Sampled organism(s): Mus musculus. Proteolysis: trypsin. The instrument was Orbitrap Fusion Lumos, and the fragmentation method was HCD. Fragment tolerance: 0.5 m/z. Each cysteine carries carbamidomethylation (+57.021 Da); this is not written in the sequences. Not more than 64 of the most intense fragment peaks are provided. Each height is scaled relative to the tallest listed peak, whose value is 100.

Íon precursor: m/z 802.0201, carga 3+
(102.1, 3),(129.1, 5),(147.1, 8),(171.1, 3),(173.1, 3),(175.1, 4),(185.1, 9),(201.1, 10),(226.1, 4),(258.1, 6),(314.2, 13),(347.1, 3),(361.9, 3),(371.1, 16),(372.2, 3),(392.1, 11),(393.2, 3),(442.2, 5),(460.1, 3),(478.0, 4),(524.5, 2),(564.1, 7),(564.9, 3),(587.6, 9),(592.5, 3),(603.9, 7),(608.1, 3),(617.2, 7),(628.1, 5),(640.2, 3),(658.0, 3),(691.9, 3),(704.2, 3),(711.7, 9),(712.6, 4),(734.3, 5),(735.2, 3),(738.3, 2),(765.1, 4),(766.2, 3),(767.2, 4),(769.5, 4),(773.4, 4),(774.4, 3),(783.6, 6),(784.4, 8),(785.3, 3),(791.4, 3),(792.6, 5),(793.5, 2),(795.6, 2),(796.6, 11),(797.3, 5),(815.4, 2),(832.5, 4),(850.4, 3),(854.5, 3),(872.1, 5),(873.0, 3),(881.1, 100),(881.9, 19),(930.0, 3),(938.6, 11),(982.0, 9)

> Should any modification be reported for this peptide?
Yes. Modification list: acetylation on the N-terminus.

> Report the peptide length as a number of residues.
Peptide length = 25 residues.

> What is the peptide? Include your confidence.
[Acetyl]-AAEGASDPAGLSEGSGRDGAVDGCR, confident, 99%

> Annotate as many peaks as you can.
175.1 is y1, 185.1 is b2, 314.2 is b3, 371.1 is b4, 372.2 is b4 isotope, 392.1 is y3, 393.2 is y3 isotope, 442.2 is b5, 587.6 is y18^3+, 603.9 is y12^2+, 711.7 is y14^2+, 734.3 is y7, 735.2 is y7 isotope, 881.1 is y18^2+, 938.6 is y19^2+, 982.0 is y20^2+

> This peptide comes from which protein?
Structural maintenance of chromosomes flexible hinge domain-containing protein 1 (Smchd1, Q6P5D8), residues 2 to 26.

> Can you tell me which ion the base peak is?
That's y18^2+ at m/z 881.1, in other words the last 18 residues (PAGLSEGSGRDGAVDGCR), charge 2+.

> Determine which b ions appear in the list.
b2, b3, b4 and b5.